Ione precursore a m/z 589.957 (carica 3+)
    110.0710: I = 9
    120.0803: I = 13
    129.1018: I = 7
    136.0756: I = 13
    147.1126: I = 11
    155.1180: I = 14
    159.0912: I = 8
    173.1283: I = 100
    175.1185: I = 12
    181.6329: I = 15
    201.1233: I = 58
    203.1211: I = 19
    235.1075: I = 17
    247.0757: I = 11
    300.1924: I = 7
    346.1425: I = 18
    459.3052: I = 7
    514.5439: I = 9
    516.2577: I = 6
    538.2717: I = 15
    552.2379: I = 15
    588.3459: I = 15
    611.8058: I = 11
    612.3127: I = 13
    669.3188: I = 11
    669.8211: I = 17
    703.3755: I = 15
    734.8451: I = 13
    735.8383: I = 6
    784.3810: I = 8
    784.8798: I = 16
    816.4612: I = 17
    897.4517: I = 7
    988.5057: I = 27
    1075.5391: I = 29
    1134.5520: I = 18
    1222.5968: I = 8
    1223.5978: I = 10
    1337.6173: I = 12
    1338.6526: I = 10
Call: TVVMDFSGDIDEGVKR (0.99)
Share of listed intensity explained: 72%
Bond coverage: 11 of 15
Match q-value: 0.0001
Neutral mass: 1766.849 Da
Cleavage: one end was not made by the enzyme
Order taken from the database: T1-V2, G8-D9, G13-K15
Peaks accounted for: 120.0803 is immonium F, 173.1283 is a2, 175.1185 is y1, 201.1233 is b2, 235.1075 is internal FS, 247.0757 is internal MD, 300.1924 is b3, 346.1425 is internal VMD, 459.3052 is y4, 538.2717 is y10++, 588.3459 is y5, 611.8058 is y11++, 612.3127 is y11++ isotope, 669.3188 is y12++, 669.8211 is y12++ isotope, 703.3755 is y6, 734.8451 is y13++, 784.3810 is y14++, 816.4612 is y7, 988.5057 is y9, 1075.5391 is y10, 1222.5968 is y11, 1223.5978 is y11 isotope, 1337.6173 is y12

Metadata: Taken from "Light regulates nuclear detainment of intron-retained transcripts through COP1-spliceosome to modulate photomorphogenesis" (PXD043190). Organism: Arabidopsis thaliana. Protease used: trypsin. The mass spectrometer used was Orbitrap Fusion, with HCD as the fragmentation method.